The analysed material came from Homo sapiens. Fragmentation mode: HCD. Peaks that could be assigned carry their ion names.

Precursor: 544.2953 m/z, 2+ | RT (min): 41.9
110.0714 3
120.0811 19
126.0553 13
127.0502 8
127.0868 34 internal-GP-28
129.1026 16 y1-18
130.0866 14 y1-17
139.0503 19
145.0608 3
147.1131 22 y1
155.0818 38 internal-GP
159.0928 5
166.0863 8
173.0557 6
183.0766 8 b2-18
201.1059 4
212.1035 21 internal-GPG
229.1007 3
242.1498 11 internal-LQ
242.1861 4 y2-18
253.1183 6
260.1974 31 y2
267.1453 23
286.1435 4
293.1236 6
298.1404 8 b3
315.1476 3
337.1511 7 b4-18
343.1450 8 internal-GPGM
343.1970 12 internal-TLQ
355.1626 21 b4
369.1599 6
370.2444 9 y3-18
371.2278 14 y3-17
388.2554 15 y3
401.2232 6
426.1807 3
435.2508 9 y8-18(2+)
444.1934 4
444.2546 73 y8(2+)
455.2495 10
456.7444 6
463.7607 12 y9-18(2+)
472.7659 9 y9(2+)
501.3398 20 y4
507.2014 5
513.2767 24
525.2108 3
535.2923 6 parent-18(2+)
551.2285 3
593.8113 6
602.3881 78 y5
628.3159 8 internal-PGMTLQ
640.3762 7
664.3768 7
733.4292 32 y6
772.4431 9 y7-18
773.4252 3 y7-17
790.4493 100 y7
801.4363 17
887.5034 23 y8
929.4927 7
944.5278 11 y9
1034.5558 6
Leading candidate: (+42.01)-TGPGMTLQLK
Estimated confidence: 0.99
Competing matches: none found
PTMs: acetylation on the N-terminus; Error: +1.6 ppm; Matched intensity: 73%; Backbone bonds with an ion: 9 of 9; Protein's organism: Homo sapiens; Precursor neutral mass: 1086.576 Da; Order not fixed by the main ion series: none